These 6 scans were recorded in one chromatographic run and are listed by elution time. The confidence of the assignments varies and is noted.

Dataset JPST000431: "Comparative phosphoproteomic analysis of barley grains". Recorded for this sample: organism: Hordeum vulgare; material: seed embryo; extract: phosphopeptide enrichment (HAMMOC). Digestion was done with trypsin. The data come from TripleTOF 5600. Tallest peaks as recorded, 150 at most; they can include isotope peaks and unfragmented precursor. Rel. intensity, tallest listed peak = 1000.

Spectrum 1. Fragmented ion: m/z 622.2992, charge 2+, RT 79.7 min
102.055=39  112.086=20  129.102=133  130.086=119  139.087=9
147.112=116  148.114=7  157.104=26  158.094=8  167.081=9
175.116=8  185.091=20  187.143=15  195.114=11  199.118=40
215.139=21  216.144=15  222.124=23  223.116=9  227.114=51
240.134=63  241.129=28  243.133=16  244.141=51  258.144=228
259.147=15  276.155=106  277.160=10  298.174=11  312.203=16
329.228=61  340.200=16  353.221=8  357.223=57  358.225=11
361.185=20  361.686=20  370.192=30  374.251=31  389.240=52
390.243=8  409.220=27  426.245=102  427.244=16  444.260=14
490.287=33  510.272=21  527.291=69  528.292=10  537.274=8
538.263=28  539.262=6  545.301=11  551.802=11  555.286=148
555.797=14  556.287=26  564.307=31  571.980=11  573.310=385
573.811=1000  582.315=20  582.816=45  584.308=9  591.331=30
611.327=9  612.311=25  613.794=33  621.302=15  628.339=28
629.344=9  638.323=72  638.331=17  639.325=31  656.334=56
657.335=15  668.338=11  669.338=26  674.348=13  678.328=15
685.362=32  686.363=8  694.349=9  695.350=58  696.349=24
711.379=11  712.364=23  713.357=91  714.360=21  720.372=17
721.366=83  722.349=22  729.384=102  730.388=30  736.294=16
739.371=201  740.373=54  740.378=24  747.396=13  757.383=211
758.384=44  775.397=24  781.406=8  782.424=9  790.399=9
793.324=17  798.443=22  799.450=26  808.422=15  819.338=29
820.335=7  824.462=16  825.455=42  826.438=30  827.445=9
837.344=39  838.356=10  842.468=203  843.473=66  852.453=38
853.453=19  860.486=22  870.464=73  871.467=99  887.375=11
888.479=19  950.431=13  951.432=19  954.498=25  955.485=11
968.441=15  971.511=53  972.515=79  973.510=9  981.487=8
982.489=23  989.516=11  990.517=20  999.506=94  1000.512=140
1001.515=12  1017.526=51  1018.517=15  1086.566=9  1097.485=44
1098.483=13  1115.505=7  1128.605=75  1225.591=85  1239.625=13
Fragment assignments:
| m/z | ion |
|---|---|
| 102.055 | imm. E |
| 112.086 | imm. R-NH3 |
| 129.102 | y(1)-H2O |
| 130.086 | y(1)-NH3 |
| 147.112 | y(1) |
| 148.114 | y(1)+i |
| 227.114 | b(2)-NH3 |
| 244.141 | b(2) |
| 258.144 | y(2)-H2O |
| 259.147 | y(2)-H2O+i |
| 276.155 | y(2) |
| 277.160 | y(2)+i |
| 329.228 | a(3) |
| 340.200 | b(3)-NH3 |
| 357.223 | b(3) |
| 358.225 | b(3)+i |
| 389.240 | y(3) |
| 390.243 | y(3)+i |
| 426.245 | b(4)-H3PO4 |
| 427.244 | b(4)-H3PO4+i |
| 490.287 | y(4) |
| 555.286 | b(5)-H3PO4 |
| 556.287 | b(5)-H3PO4+i |
| 573.310 | p-H3PO4²⁺ |
| 591.331 | y(5) |
| 613.794 | p-NH3²⁺ |
| 656.334 | b(6)-H3PO4 |
| 657.335 | b(6)-H3PO4+i |
| 720.372 | y(6) |
| 736.294 | b(6)-H2O |
| 757.383 | b(7)-H3PO4 |
| 758.384 | b(7)-H3PO4+i |
| 837.344 | b(7)-H2O |
| 870.464 | b(8)-H3PO4 |
| 887.375 | y(7) |
| 950.431 | b(8)-H2O |
| 951.432 | b(8)-NH3 |
| 968.441 | b(8) |
| 989.516 | y(9)-H3PO4 |
| 999.506 | b(9)-H3PO4 |
| 1097.485 | b(9) |
| 1098.483 | b(9)+i |
Match: RSIS(ph)ETTLEK (high, 98%)
Precursor error: -1.5 ppm | Bonds covered: 8 of 9 | Measured neutral mass: 1242.584 Da

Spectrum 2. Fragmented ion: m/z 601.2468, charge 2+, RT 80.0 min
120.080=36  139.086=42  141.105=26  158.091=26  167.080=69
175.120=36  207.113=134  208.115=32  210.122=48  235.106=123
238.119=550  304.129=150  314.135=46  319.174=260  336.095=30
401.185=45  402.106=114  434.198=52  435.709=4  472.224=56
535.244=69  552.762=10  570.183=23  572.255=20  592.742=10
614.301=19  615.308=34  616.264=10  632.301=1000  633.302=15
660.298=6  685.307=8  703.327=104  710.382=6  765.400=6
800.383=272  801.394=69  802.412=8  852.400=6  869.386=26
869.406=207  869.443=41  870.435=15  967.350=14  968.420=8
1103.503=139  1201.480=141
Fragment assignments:
| m/z | ion |
|---|---|
| 120.080 | imm. F |
| 158.091 | y(1)-NH3 |
| 175.120 | y(1) |
| 207.113 | a(2) |
| 208.115 | a(2)+i |
| 235.106 | b(2) |
| 304.129 | b(3)-H3PO4 |
| 314.135 | internal PTD |
| 319.174 | y(3) |
| 336.095 | internal S(ph)PA |
| 401.185 | b(4)-H3PO4 |
| 402.106 | b(3) |
| 434.198 | y(4) |
| 472.224 | b(5)-H3PO4 |
| 535.244 | y(5) |
| 570.183 | b(5) |
| 592.742 | p-NH3²⁺ |
| 614.301 | y(6)-H2O |
| 632.301 | y(6) |
| 633.302 | y(6)+i |
| 703.327 | y(7) |
| 800.383 | y(8) |
| 801.394 | y(8)+i |
| 869.406 | y(9)-H3PO4 |
| 1201.480 | p |
Match: SFS(ph)PAPTDSGR (high, 99%)
Precursor error: -1.8 ppm | Bonds covered: 8 of 10 | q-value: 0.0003 | Measured neutral mass: 1200.479 Da

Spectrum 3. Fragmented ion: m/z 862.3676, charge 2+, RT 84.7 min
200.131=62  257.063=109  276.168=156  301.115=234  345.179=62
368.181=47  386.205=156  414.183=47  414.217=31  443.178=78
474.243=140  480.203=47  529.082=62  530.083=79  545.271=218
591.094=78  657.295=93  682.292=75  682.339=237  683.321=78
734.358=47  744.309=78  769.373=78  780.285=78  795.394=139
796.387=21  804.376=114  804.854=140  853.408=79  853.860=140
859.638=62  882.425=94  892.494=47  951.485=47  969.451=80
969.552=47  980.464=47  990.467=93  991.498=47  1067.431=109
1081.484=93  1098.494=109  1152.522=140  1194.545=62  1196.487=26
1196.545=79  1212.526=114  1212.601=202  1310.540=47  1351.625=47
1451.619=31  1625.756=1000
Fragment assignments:
| m/z | ion |
|---|---|
| 276.168 | y(2) |
| 301.115 | b(3) |
| 545.271 | y(5)-H3PO4 |
| 657.295 | b(6) |
| 682.339 | y(6)-H3PO4 |
| 744.309 | b(7) |
| 780.285 | y(6) |
| 795.394 | y(7)-H3PO4 |
| 853.860 | p-NH3²⁺ |
| 882.425 | y(8)-H3PO4 |
| 969.451 | y(9)-H3PO4 |
| 1067.431 | y(9) |
| 1081.484 | b(10) |
| 1098.494 | y(10)-H3PO4 |
| 1152.522 | b(11) |
| 1196.487 | y(10) |
| 1310.540 | y(11) |
| 1451.619 | b(14)-H3PO4 |
Match: GENINESSIHAES(ph)TR (fairly high, 95%)
Precursor error: -0.2 ppm | Bonds covered: 9 of 14 | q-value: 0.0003 | Measured neutral mass: 1722.721 Da

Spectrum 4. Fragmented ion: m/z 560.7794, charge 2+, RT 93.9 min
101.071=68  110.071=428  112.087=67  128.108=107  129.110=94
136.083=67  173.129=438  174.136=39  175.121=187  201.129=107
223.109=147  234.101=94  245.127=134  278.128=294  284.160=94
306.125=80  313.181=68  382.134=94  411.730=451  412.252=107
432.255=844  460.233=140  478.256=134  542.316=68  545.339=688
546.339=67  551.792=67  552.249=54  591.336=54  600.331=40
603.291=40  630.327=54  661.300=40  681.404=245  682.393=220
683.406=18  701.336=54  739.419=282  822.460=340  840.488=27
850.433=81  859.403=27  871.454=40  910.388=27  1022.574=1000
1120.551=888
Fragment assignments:
| m/z | ion |
|---|---|
| 110.071 | imm. H |
| 112.087 | imm. R-NH3 |
| 173.129 | a(2) |
| 175.121 | y(1) |
| 245.127 | y(2)-NH3 |
| 284.160 | b(3)-H3PO4 |
| 382.134 | b(3) |
| 411.730 | y(8)-H3PO4²⁺ |
| 432.255 | y(4) |
| 545.339 | y(5) |
| 546.339 | y(5)+i |
| 682.393 | y(6) |
| 739.419 | y(7) |
| 822.460 | y(8)-H3PO4 |
| 859.403 | b(8) |
| 1120.551 | p |
Match: TVT(ph)GHLGISR (high, 98%)
Precursor error: +0.4 ppm | Bonds covered: 6 of 9 | Measured neutral mass: 1119.544 Da

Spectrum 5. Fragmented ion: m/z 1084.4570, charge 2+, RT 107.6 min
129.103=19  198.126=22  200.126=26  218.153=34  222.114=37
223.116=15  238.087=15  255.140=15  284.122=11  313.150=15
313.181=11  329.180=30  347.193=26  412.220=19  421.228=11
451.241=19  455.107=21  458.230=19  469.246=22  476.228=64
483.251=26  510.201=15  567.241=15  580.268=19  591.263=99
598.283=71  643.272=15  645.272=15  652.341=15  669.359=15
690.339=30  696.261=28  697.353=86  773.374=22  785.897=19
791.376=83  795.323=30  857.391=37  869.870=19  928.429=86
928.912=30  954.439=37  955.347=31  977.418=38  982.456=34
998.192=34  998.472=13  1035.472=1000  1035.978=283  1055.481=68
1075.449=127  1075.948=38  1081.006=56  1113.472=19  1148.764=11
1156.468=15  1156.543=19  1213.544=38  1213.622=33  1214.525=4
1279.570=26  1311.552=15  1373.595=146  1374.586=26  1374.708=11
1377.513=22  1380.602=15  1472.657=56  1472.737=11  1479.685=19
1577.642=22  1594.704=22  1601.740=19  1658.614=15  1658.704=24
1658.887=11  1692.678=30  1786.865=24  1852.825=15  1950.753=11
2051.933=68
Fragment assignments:
| m/z | ion |
|---|---|
| 129.103 | y(1)-H2O |
| 218.153 | y(2) |
| 329.180 | y(3)-H2O |
| 347.193 | y(3) |
| 458.230 | y(4)-H2O |
| 476.228 | y(4) |
| 591.263 | y(5) |
| 1035.472 | p-H3PO4²⁺ |
| 1035.978 | p-H3PO4²⁺+i |
| 1055.481 | b(8) |
| 1075.449 | p-H2O²⁺ |
| 1075.948 | p-H2O²⁺+i |
| 1479.685 | b(12)-H3PO4 |
| 1577.642 | b(12) |
| 1594.704 | b(13)-H3PO4 |
| 1692.678 | b(13) |
| 1950.753 | b(15) |
Match: TMFTEWMKINQS(ph)DEEAK (low, 45%); alternatively T(ph)MFTEWMKINQSDEEAK (low, 45%)
The peaks do not settle the modification site.
Measured neutral mass: 2166.899 Da

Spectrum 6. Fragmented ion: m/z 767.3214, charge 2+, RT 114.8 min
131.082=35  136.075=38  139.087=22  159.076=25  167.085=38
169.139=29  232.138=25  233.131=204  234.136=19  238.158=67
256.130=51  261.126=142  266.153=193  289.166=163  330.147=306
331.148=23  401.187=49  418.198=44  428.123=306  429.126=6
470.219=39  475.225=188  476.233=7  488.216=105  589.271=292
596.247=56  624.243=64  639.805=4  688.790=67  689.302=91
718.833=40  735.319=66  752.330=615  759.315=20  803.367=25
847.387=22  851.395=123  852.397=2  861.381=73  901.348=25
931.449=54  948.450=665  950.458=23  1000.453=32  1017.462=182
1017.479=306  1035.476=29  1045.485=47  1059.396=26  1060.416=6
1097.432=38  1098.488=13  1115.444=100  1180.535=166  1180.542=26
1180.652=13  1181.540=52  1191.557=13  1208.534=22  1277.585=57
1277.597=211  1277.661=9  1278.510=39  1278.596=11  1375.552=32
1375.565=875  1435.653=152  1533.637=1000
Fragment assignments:
| m/z | ion |
|---|---|
| 131.082 | a(2) |
| 136.075 | imm. Y |
| 159.076 | b(2) |
| 232.138 | y(2) |
| 256.130 | b(3) |
| 289.166 | y(3) |
| 401.187 | b(4)-H2O |
| 418.198 | y(4) |
| 428.123 | internal PYS(ph) |
| 429.126 | internal PYS(ph)+i |
| 475.225 | y(5) |
| 476.233 | y(5)+i |
| 488.216 | b(5)-H3PO4 |
| 589.271 | y(6) |
| 624.243 | internal PYS(ph)PV |
| 735.319 | y(7)-NH3 |
| 752.330 | y(7) |
| 847.387 | b(8)-H3PO4 |
| 851.395 | y(8) |
| 852.397 | y(8)+i |
| 948.450 | y(9) |
| 1017.479 | y(10)-H3PO4 |
| 1059.396 | b(9) |
| 1097.432 | y(10)-H2O |
| 1115.444 | y(10) |
| 1180.535 | y(11)-H3PO4 |
| 1181.540 | y(11)-H3PO4+i |
| 1277.597 | y(12)-H3PO4 |
| 1278.510 | y(11) |
| 1278.596 | y(12)-H3PO4+i |
| 1375.565 | y(12) |
| 1533.637 | p |
Match: SAPYS(ph)PVYNGEGGR (high, 99%)
Precursor error: -0.9 ppm | Bonds covered: 11 of 13 | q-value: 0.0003 | Measured neutral mass: 1532.628 Da